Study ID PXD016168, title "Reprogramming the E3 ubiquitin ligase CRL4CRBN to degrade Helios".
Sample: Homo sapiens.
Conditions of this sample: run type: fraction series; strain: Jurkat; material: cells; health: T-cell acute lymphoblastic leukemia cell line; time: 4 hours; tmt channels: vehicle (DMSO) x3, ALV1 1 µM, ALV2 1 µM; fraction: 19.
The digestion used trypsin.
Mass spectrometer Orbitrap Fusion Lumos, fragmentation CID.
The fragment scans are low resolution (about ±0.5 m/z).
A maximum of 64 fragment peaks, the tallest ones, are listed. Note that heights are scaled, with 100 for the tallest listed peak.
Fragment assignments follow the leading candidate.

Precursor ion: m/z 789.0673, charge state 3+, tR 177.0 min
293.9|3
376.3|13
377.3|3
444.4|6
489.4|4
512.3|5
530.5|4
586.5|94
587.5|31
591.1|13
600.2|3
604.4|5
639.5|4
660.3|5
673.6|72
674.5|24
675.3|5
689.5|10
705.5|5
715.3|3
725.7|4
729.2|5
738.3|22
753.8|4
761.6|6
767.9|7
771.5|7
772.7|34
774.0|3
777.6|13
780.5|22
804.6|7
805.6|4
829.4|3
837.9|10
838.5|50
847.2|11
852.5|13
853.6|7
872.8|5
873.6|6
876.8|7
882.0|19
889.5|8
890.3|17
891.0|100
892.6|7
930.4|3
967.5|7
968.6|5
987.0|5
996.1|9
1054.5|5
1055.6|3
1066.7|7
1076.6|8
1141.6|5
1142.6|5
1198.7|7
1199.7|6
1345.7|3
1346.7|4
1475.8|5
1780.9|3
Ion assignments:
* 293.9 = y3++
* 376.3 = y1
* 377.3 = y1 isotope
* 444.4 = b2
* 489.4 = y2
* 586.5 = y3
* 587.5 = y3 isotope
* 591.1 = b9-H2O++
* 604.4 = b3
* 673.6 = y4
* 674.5 = y4 isotope
* 705.5 = b4
* 738.3 = b11++
* 772.7 = b12-H2O++
* 804.6 = y5
* 805.6 = y5 isotope
* 837.9 = b13-H2O++
* 847.2 = b13++
* 852.5 = b5
* 853.6 = b5 isotope
* 873.6 = y6-H2O
* 890.3 = b14++
* 967.5 = b6
* 968.6 = b6 isotope
* 1054.5 = b7
* 1055.6 = b7 isotope
* 1141.6 = b8
* 1198.7 = b9
* 1199.7 = b9 isotope
* 1345.7 = b10
Proposed peptide: [+229.1629]-TIC[+57.0215]TFDSSGFESMSPIK[+229.1629] 0.99
Calculated mass: 2364.1747 Da | Intensity explained: 55% | Bond coverage: 15 of 16